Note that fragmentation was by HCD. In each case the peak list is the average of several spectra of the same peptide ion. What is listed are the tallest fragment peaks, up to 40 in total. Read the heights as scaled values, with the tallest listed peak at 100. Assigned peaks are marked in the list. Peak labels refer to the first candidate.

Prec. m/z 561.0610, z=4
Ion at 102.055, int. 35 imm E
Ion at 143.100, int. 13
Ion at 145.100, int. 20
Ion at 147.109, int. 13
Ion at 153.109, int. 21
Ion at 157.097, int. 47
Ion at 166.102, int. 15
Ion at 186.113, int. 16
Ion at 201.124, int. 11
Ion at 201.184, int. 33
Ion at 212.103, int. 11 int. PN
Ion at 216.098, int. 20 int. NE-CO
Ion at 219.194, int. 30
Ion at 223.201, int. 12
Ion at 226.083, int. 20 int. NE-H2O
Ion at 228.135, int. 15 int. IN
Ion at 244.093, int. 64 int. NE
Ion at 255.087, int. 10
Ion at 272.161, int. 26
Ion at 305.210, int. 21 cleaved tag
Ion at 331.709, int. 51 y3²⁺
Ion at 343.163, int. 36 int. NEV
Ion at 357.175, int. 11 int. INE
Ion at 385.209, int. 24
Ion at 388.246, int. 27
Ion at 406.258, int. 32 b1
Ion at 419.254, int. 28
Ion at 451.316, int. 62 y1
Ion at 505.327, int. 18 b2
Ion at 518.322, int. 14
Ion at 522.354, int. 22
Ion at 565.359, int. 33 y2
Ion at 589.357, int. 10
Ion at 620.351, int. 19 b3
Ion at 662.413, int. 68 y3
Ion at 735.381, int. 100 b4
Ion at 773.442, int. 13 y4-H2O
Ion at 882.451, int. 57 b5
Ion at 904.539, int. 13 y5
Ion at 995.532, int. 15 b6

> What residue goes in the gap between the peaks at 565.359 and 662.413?
The match is proline (P): gap 97.054, residue mass 97.053.

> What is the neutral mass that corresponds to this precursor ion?
A neutral mass of 2240.215 Da follows from (m/z − 1.00728) × 4.

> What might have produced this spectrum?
{"[+304.2054]-TVDDFINEVIEPNK[+304.2054]": "99%"}

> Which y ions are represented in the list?
y1, y2, y3 and y5.

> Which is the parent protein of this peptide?
Uncharacterized protein YggL (yggL, P38521), residues 41 to 54.